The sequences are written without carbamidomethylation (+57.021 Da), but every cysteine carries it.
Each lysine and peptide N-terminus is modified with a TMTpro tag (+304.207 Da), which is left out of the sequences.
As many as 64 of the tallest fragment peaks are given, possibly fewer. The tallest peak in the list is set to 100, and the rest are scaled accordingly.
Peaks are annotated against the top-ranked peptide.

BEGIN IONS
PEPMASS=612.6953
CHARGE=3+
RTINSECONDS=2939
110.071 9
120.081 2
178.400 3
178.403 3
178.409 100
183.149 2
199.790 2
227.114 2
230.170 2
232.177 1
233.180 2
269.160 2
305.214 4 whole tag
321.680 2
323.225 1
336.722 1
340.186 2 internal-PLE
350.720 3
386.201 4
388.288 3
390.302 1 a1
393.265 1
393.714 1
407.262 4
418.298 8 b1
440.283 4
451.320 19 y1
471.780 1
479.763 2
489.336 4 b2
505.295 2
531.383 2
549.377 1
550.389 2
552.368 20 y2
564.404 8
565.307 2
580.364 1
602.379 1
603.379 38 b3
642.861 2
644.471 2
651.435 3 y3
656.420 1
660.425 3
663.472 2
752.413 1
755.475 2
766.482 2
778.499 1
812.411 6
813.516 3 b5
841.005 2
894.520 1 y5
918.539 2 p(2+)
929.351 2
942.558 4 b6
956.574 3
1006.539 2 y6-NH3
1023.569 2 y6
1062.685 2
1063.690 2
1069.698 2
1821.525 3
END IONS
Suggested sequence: IANPLEENVTK
Confidence: secure
Molecular formula: C69[13C]14H140N16[15N]4O25 | Monoisotopic mass: 1835.0650 Da | Precursor mass error: -0.5 ppm | Matched intensity: 35% | Cleavages seen: 8 of 10 | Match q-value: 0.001 | From protein: Calmin (CLMN, Q96JQ2) | Measured neutral mass: 1835.064 Da | Order not shown by the fragments: P4-L5, E7-N8

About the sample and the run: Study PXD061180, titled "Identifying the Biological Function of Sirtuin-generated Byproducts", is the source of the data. The biological source of the sample is Homo sapiens. Experimental condition: strain: HCT116; material: cell lysate; extract: soluble fraction after 48-58 °C heat gradient; multiplexed treatments: water control, O-acetyl-ADP-ribose, ADP-ribose, nicotinamide, NAD, AMP (1 mM each). Proteins were subjected to digestion with trypsin. Acquisition details: instrument Orbitrap Fusion Lumos, fragmentation HCD.